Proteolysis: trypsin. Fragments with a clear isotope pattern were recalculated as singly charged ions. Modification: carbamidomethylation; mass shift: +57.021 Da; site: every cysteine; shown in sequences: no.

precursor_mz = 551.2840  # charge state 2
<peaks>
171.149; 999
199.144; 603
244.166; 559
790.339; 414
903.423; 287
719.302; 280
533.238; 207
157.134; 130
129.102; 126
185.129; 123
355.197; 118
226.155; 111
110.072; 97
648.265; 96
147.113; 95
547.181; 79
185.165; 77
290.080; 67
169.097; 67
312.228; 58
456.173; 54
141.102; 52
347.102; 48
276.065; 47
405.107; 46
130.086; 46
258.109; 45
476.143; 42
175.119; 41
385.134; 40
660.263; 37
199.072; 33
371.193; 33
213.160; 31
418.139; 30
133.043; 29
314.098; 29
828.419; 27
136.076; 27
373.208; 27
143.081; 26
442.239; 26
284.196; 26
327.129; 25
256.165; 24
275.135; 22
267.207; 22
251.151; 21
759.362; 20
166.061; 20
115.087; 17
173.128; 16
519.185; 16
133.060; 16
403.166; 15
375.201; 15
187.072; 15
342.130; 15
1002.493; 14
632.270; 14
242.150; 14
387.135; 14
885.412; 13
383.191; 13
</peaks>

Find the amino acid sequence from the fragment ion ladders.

Since the precursor at m/z 551.2840 has charge 2+, its neutral mass is 1100.553 Da.

Series: y; read from: C-terminus; start: water plus a proton (19.018):
y1 147.113: +128.095 = K
y2 244.166: +97.053 = P
y3 373.208: +129.042 = E
y4 533.238: +160.030 = C(+57.02)
y5 648.265: +115.027 = D
y6 719.302: +71.037 = A
y7 790.339: +71.037 = A
y8 903.423: +113.084 = L/I
y9 1002.493: +99.070 = V
From: last y ion; to: whole peptide (MH+); difference: 99.07 = V

b ladder as read from the N-terminus, with a proton (1.007) as the base:
b2 199.144: +198.137 = maybe V + V
b3 312.228: +113.084 = L/I

VVIAADCEPK, calculated mass 1100.554 Da, is the peptide that was matched. The mass differences alone cannot distinguish L from I.

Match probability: 99%
Ion assignments: y1 = 147.113; y2 = 244.166; y3 = 373.208; y4 = 533.238; y5 = 648.265; y6 = 719.302; y7 = 790.339; y8 = 903.423; y9 = 1002.493; b2 = 199.144; b3 = 312.228; y1-H2O = 129.102; y1-NH3 = 130.086; y2-H2O = 226.155; y3-H2O = 355.197; y8-H2O = 885.412; a2 = 171.149; internal-AA-CO = 115.087; internal-AA = 143.081; internal-IA-CO = 157.134; internal-IA = 185.129; internal-VI-CO = 185.165; internal-AD = 187.072; internal-VI = 213.160; internal-IAA = 256.165; internal-AAD = 258.109; internal-DC = 276.065; internal-VIA = 284.196; internal-CE = 290.080; internal-ADC = 347.102; internal-IAAD = 371.193; internal-CEP = 387.135; internal-DCE = 405.107; internal-AADC = 418.139; internal-ADCE = 476.143; C(cam) immonium = 133.043